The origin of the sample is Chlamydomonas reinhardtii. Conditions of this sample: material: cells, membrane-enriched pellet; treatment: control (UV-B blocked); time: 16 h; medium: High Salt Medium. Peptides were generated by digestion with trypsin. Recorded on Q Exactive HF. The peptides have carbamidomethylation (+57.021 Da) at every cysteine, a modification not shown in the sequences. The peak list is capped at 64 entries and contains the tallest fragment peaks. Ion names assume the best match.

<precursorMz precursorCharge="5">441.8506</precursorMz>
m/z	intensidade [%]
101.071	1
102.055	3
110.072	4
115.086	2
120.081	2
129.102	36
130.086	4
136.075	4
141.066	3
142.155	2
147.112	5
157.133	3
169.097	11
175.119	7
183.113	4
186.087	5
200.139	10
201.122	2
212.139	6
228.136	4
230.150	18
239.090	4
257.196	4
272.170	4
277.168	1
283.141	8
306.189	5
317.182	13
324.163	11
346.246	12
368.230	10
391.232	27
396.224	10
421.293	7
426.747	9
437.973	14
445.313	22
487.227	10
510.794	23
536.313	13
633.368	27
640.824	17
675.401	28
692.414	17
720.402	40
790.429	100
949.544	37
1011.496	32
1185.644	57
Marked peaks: y1 (147.11), y3 (346.25), y4 (445.31), y6 (675.40), y7 (790.43), y11 (1185.64), b2 (230.15), b3 (317.18), b8++ (391.23), b10 (949.54), b11++ (510.79), y1-H2O (129.10), y1-NH3 (130.09), y2-H2O (257.20), b2-H2O (212.14), b4-H2O (396.22), b7-H2O (692.41), int PA (169.10), int AN (186.09), int AK (200.14), int NL (228.14), int PAN (283.14), int AKPA (368.23), imm(E) (102.06)
First choice: TKSPAKPAPAAPANLDTEVAKK - good
Molecular formula: C97H165N27O31
Monoisotopic mass: 2204.2165 Da
Precursor mass error: +0.1 ppm
Matched intensity: 67%
Cleavages seen: 10 of 21
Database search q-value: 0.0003
From protein: PB1 domain-containing protein (CHLRE_10g430501v5, A0A2K3D9U2)
Location: 6-27
Residues whose order the peaks leave open: T1-K2, P4-A8, P9-A10, P12-L15, T17-E18, A20-K21